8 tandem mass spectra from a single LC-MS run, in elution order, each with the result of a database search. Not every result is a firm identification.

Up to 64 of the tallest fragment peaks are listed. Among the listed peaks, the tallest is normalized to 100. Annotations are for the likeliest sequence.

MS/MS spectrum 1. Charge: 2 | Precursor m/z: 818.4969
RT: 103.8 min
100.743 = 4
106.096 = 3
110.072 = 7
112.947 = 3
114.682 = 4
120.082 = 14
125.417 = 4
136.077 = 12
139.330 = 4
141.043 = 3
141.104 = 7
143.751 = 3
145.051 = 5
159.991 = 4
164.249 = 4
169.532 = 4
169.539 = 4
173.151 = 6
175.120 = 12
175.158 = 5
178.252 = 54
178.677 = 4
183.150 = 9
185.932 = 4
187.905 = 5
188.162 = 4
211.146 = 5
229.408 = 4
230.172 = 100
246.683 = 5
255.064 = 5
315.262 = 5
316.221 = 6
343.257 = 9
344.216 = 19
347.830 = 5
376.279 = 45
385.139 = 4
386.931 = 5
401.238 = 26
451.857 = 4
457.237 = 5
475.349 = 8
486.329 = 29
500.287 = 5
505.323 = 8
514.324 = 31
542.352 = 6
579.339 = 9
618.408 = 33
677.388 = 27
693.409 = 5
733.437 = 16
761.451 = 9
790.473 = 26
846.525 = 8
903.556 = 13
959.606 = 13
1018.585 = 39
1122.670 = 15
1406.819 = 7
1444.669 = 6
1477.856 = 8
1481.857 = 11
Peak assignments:
- y1, 376.279
- y2, 505.323
- y3, 618.408
- y4, 733.437
- y5, 846.525
- y6, 959.606
- y7, 1122.670
- b1, 344.216
- b2, 401.238
- b3, 514.324
- b4, 677.388
- b5, 790.473
- b6, 903.556
- b7, 1018.585
- a1, 316.221
- a3, 486.329
- imm(Y), 136.077
- whole tag, 230.172
Possible peptides:
1. (tmt)-NGIYIIDLQ(deam)K(tmt), probability 0.99
Monoisotopic mass: 1634.9649 Da; Bond coverage: 9 of 9; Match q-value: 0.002

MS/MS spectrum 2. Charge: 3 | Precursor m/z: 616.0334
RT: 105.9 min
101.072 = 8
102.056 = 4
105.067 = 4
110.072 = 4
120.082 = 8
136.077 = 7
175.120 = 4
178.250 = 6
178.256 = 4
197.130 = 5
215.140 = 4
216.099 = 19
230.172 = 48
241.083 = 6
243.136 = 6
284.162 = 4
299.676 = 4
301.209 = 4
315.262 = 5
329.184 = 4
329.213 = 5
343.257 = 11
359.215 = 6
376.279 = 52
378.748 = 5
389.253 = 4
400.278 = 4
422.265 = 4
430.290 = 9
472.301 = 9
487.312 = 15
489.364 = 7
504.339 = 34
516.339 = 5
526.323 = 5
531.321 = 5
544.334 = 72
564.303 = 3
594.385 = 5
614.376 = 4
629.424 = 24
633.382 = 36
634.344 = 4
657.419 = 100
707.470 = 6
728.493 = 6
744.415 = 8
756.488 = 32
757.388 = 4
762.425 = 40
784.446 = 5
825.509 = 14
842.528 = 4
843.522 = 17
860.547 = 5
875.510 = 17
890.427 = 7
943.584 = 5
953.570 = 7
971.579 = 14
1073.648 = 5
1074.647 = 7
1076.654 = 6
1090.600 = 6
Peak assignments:
- y1, 376.279
- y2, 504.339
- y3, 633.382
- y4, 762.425
- y5, 875.510
- y7, 1090.600
- b1, 343.257
- b2, 430.290
- b3, 544.334
- b4, 657.419
- b5, 756.488
- b6, 843.522
- b7, 971.579
- y2-NH3, 487.312
- y4-H2O, 744.415
- b3-H2O, 526.323
- b6-H2O, 825.509
- b7-H2O, 953.570
- a1, 315.262
- a3, 516.339
- a4, 629.424
- a5, 728.493
- a7, 943.584
- int(LE-CO), 215.140
- int(SQ), 216.099
- int(LE), 243.136
- int(SQL), 329.184
- imm(Q), 101.072
- imm(E), 102.056
- whole tag, 230.172
Possible peptides:
1. (tmt)-ISNLVSQLEEQK(tmt), probability 0.99
Monoisotopic mass: 1845.0613 Da; Bond coverage: 11 of 11; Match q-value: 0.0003

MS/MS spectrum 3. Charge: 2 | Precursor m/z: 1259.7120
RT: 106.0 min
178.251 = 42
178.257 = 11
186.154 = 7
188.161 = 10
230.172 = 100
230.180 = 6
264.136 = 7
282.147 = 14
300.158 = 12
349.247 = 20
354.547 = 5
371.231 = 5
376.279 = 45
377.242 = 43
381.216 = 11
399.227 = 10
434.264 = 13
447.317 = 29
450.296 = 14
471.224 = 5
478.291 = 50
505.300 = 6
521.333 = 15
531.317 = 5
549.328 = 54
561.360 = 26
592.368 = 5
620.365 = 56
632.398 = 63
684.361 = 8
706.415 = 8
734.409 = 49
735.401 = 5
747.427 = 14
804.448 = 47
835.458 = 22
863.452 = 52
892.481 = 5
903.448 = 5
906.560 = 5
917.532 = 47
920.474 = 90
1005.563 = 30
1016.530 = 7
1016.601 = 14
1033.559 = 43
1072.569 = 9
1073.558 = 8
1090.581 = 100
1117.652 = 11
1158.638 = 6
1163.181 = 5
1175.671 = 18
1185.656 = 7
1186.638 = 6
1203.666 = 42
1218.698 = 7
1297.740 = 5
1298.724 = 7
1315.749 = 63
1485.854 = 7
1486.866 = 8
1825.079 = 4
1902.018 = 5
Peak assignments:
- y1, 376.279
- y2, 447.317
- y3, 561.360
- y4, 632.398
- y5, 747.427
- y6, 804.448
- y7, 917.532
- y8, 1016.601
- y9, 1117.652
- y10, 1218.698
- y11, 1315.749
- y13, 1485.854
- b1, 377.242
- b2, 478.291
- b3, 549.328
- b4, 620.365
- b5, 734.409
- b6, 863.452
- b7, 920.474
- b8, 1033.559
- b9, 1090.581
- b10, 1203.666
- y11-H2O, 1297.740
- y11-NH3, 1298.724
- y12-NH3++, 706.415
- b3-H2O, 531.317
- b7-NH3, 903.448
- b8-NH3, 1016.530
- b9-H2O, 1072.569
- b9-NH3, 1073.558
- b10-H2O, 1185.656
- b10-NH3, 1186.638
- a1, 349.247
- a2, 450.296
- a3, 521.333
- a4, 592.368
- a6, 835.458
- a7, 892.481
- a8, 1005.563
- a10, 1175.671
- int(EGI-H2O), 282.147
- int(EGI), 300.158
- int(TVIG), 371.231
- int(PTTV), 399.227
- whole tag, 230.172
- y13 iso1, 1486.866
Possible peptides:
1. (tmt)-FTAANEGIGLPTTVIGDANAK(tmt), probability 0.99
Monoisotopic mass: 2517.3844 Da; Bond coverage: 20 of 20; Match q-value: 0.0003

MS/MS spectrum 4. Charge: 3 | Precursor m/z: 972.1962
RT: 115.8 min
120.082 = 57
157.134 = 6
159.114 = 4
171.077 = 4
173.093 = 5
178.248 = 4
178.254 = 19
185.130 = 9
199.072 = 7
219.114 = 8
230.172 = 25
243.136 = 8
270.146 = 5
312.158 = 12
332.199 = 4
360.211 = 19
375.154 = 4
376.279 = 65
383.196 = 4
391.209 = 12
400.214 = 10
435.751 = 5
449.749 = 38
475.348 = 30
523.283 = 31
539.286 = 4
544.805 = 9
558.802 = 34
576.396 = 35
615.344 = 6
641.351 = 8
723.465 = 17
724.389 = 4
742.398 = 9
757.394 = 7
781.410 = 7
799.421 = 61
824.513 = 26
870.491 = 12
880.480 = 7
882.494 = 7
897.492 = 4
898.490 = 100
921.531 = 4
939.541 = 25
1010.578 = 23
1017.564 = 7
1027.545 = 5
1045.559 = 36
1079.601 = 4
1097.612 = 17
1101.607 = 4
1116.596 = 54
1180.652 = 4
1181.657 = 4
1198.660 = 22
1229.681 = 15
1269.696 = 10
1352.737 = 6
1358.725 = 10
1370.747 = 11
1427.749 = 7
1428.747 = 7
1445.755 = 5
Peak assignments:
- y1, 376.279
- y2, 475.348
- y3, 576.396
- y4, 723.465
- y5, 824.513
- y6, 939.541
- y7, 1010.578
- y8, 1097.612
- y9, 1198.660
- y10, 1269.696
- y11, 1370.747
- b4, 641.351
- b5, 742.398
- b6, 799.421
- b7, 898.490
- b8, 1045.559
- b9, 1116.596
- b10, 1229.681
- b11, 1358.725
- b12, 1445.755
- y6-H2O, 921.531
- y8-H2O, 1079.601
- y9-H2O, 1180.652
- y11-H2O, 1352.737
- b5-H2O, 724.389
- b6-H2O, 781.410
- b7-H2O, 880.480
- b8-H2O, 1027.545
- b12-H2O, 1427.749
- a7, 870.491
- a8, 1017.564
- int(AL-CO), 157.134
- int(TA), 173.093
- int(AL), 185.130
- int(FA), 219.114
- int(LE), 243.136
- int(FAL), 332.199
- int(TSAD), 375.154
- imm(F), 120.082
- whole tag, 230.172
- y9-H2O iso1, 1181.657
- b12-H2O iso1, 1428.747
Possible peptides:
1. (tmt)-NP(ox)PSTGVFALESVTATSADTFTVK(tmt), probability 0.20
2. (tmt)-NPP(ox)STGVFALESVTATSADTFTVK(tmt), probability 0.20
The site of the modification is ambiguous.

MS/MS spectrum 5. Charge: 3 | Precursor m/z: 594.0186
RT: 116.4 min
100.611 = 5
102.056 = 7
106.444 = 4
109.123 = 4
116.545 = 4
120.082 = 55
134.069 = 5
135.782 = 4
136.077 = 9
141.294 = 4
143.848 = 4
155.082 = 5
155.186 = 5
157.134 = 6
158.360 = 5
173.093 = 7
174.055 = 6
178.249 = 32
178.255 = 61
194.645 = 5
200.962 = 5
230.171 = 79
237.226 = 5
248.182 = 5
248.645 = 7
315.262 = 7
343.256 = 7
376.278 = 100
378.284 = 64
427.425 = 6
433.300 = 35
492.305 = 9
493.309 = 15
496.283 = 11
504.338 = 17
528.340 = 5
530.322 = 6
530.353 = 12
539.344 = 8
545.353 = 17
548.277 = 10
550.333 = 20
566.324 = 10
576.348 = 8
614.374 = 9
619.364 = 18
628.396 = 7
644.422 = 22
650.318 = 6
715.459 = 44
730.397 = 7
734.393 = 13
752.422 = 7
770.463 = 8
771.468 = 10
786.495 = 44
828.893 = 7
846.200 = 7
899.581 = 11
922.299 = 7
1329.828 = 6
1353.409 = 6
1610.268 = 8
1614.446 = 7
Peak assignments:
- y1, 376.278
- y2, 433.300
- y3, 504.338
- y4, 619.364
- y5, 734.393
- b1, 343.256
- b3, 545.353
- b4, 644.422
- b5, 715.459
- b6, 786.495
- b7, 899.581
- a1, 315.262
- imm(F), 120.082
- whole tag, 230.171
Possible peptides:
1. (tmt)-ITTVAALFDDAGK(tmt), probability 0.99
Monoisotopic mass: 1779.0184 Da; Bond coverage: 11 of 12; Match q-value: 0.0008

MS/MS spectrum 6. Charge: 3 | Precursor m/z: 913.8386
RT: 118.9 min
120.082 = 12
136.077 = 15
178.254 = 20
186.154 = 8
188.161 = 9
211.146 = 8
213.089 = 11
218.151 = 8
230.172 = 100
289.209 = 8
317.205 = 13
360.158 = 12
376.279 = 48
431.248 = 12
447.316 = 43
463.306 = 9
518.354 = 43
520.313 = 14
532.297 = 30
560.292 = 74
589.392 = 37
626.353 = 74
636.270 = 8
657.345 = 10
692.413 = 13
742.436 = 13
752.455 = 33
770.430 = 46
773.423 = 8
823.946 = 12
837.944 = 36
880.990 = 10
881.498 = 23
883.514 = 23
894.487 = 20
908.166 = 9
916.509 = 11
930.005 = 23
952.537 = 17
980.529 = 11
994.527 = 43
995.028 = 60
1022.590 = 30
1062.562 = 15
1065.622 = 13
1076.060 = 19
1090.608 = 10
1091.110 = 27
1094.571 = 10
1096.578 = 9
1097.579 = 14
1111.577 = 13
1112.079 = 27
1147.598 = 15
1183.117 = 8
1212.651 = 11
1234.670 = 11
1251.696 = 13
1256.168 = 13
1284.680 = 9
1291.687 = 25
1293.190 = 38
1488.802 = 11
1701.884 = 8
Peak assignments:
- y1, 376.279
- y2, 447.316
- y3, 518.354
- y4, 589.392
- y5, 752.455
- y6, 881.498
- y7, 952.537
- y8, 1065.622
- y11, 1488.802
- y17++, 1090.608
- b1, 317.205
- b3, 431.248
- b4, 560.292
- b5, 657.345
- b6, 770.430
- b7, 883.514
- b8++, 520.313
- b10, 1251.696
- b10++, 626.353
- b12++, 773.423
- b13++, 837.944
- b14++, 894.487
- b15++, 930.005
- b16++, 994.527
- b17++, 1076.060
- b18++, 1111.577
- b8-NH3, 1022.590
- b10-NH3, 1234.670
- a1, 289.209
- a4, 532.297
- a6, 742.436
- precursor-NH3+++, 908.166
- int(PL), 211.146
- int(PD), 213.089
- int(PDF), 360.158
- int(PDFFE), 636.270
- int(PLIRPD), 692.413
- imm(F), 120.082
- imm(Y), 136.077
- whole tag, 230.172
- b16++ iso1, 995.028
- b18++ iso1, 1112.079
Possible peptides:
1. (tmt)-SGGEPLIRPDFFELAEYAAAK(tmt), probability 0.99
Monoisotopic mass: 2738.4685 Da; Bond coverage: 17 of 20; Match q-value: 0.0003

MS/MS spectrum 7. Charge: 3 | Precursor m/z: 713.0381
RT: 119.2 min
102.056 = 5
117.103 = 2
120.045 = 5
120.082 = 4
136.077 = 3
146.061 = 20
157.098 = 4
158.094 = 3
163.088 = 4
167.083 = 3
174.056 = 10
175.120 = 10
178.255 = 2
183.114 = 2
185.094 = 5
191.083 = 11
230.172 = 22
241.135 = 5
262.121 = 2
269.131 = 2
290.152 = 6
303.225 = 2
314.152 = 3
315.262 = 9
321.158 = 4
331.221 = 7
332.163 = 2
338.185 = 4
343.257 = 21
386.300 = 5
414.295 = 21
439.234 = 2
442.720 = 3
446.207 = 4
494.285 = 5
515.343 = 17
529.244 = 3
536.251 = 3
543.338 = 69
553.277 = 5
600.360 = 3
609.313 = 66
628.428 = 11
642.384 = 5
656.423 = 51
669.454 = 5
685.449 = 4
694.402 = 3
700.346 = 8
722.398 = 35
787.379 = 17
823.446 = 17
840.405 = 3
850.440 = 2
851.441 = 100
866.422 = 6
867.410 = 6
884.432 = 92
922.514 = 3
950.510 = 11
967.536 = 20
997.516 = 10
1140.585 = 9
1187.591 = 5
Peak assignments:
- y1, 175.120
- y2, 338.185
- y3, 439.234
- y4, 553.277
- y5, 700.346
- y6, 787.379
- y7, 884.432
- y7++, 442.720
- y8, 997.516
- y9, 1187.591
- b1, 331.221
- b2, 494.285
- b3, 609.313
- b4, 722.398
- b5, 851.441
- b6, 950.510
- b7, 1140.585
- y1-NH3, 158.094
- y2-NH3, 321.158
- y4-NH3, 536.251
- y7-H2O, 866.422
- y7-NH3, 867.410
- a1, 303.225
- a4, 694.402
- a5, 823.446
- a6, 922.514
- int(PS-CO), 157.098
- int(PS-H2O), 167.083
- int(PS), 185.094
- int(FN), 262.121
- int(VW(kyn)), 290.152
- int(PSF-H2O), 314.152
- int(PSF), 332.163
- int(PSFN), 446.207
- imm(E), 102.056
- imm(F), 120.082
- imm(Y), 136.077
- whole tag, 230.172
Possible peptides:
1. (tmt)-TYDLEVW(kyn)LPSFNTYR, probability 0.90
Monoisotopic mass: 2136.0731 Da; Bond coverage: 14 of 14; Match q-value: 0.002

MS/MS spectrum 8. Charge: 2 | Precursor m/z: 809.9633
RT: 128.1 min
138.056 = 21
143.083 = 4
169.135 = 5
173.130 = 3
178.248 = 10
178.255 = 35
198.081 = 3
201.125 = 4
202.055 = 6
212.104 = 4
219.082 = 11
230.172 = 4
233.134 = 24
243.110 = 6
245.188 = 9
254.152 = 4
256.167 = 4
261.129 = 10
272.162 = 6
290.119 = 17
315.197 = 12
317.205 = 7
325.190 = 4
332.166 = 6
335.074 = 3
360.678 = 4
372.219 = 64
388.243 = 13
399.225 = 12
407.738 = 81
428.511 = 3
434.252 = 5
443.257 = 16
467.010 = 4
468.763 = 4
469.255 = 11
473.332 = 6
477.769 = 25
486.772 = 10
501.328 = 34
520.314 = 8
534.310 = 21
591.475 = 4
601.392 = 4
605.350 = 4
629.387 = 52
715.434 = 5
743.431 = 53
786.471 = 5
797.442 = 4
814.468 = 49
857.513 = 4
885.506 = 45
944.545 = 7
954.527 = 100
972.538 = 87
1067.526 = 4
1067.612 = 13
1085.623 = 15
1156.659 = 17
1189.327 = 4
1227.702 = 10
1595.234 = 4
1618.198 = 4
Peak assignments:
- y2, 245.188
- b1, 317.205
- b2, 388.243
- b3, 501.328
- b4, 629.387
- b5, 743.431
- b6, 814.468
- b7, 885.506
- b8, 972.538
- b9, 1085.623
- b10, 1156.659
- b11, 1227.702
- b6-NH3, 797.442
- b8-H2O, 954.527
- b9-H2O, 1067.612
- a3, 473.332
- a4, 601.392
- a5, 715.434
- a6, 786.471
- a7, 857.513
- a8, 944.545
- int(AA), 143.083
- int(SI-CO), 173.130
- int(SI), 201.125
- int(AM(ox)), 219.082
- int(M(ox)L-CO), 233.134
- int(QN), 243.110
- int(ASI-H2O), 254.152
- int(IAA), 256.167
- int(M(ox)L), 261.129
- int(ASI), 272.162
- int(AAM(ox)), 290.119
- int(AM(ox)L), 332.166
- whole tag, 230.172
Possible peptides:
1. (tmt)-SALQNAASIAAM(ox)LL, probability 0.99
Monoisotopic mass: 1617.8963 Da; Bond coverage: 12 of 13; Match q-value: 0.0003

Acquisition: Sampled organism(s): Desulfitobacterium hafniense DCB-2. Recorded for this sample: strain: DCB-2; material: cells; extract: OFF-Gel peptide fraction; fraction: 02. The digest was prepared with trypsin. The spectra come from Orbitrap Fusion Lumos, and fragmentation was by HCD.